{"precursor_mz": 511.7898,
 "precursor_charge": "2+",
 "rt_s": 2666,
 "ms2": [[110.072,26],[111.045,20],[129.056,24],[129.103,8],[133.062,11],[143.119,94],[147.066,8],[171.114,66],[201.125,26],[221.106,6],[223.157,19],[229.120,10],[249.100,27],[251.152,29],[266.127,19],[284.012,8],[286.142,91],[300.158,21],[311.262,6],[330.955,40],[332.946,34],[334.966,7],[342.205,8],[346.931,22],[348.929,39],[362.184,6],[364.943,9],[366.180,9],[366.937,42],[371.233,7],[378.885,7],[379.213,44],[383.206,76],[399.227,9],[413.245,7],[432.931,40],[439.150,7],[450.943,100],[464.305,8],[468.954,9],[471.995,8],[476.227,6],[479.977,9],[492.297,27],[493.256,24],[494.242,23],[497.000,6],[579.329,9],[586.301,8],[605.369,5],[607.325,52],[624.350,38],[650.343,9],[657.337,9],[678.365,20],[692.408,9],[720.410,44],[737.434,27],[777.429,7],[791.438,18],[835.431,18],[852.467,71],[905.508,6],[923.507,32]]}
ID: VADLLQHIN (confidence 0.99)
Formula: C45H75N13O14
Error: +9.2 ppm
Cleavages seen: 7 of 8
Neutral mass: 1021.565 Da
Order not shown by the fragments: L5-Q6
Fragment matches: y1+ at 133.062 | y3+ at 383.206 | y5+ at 624.350 | y6+ at 737.434 | y7+ at 852.467 | y8+ at 923.507 | b2+ at 171.114 | b3+ at 286.142 | b4+ at 399.227 | b7+ at 777.429 | y2-NH3+ at 229.120 | y3-NH3+ at 366.180 | y4-H2O+ at 493.256 | y4-NH3+ at 494.242 | y5-NH3+ at 607.325 | y6-NH3+ at 720.410 | y7-NH3+ at 835.431 | a2+ at 143.119 | a4+ at 371.233 | internal-HI-CO at 223.157 | internal-HI at 251.152 | internal-QH at 266.127 | internal-ADL at 300.158 | internal-DLL at 342.205 | internal-LQH at 379.213 | internal-ADLL at 413.245 | internal-LLQH at 492.297 | imm. H at 110.072

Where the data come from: The sample was obtained from Homo sapiens. The technique used to fragment the peptides was HCD.